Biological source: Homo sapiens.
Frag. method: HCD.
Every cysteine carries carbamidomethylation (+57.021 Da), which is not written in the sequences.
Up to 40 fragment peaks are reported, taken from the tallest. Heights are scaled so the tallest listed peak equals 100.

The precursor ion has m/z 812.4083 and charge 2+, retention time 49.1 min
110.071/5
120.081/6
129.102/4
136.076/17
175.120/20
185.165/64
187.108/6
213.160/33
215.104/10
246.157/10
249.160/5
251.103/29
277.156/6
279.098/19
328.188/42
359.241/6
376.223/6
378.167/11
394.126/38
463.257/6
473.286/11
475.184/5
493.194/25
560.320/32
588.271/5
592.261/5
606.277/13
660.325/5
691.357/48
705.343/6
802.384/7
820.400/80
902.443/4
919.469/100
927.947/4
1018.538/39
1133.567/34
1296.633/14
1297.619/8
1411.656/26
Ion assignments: 136.076 (Imm-Y), 175.120 (y1), 185.165 (a2), 187.108 (VD-28 internal), 213.160 (b2), 215.104 (VD internal), 246.157 (y2), 251.103 (DY-28 internal), 279.098 (DY internal), 328.188 (b3), 359.241 (y3), 378.167 (VDY internal), 394.126 (DYD internal), 473.286 (y4), 493.194 (VDYD internal), 560.320 (y5), 588.271 (b5-18), 606.277 (b5), 691.357 (y6), 705.343 (b6), 802.384 (y7-18), 820.400 (y7), 902.443 (y8-17), 919.469 (y8), 1018.538 (y9), 1133.567 (y10), 1296.633 (y11), 1411.656 (y12)
Proposed sequence: LVDYDVVEMSNLAR
Chance of being right: 99%
Formula: C70H114N18O24S; Error: +2.9 ppm; Backbone bonds with an ion: 12 of 13; Precursor neutral mass: 1622.802 Da; Order taken from the database: L1-V2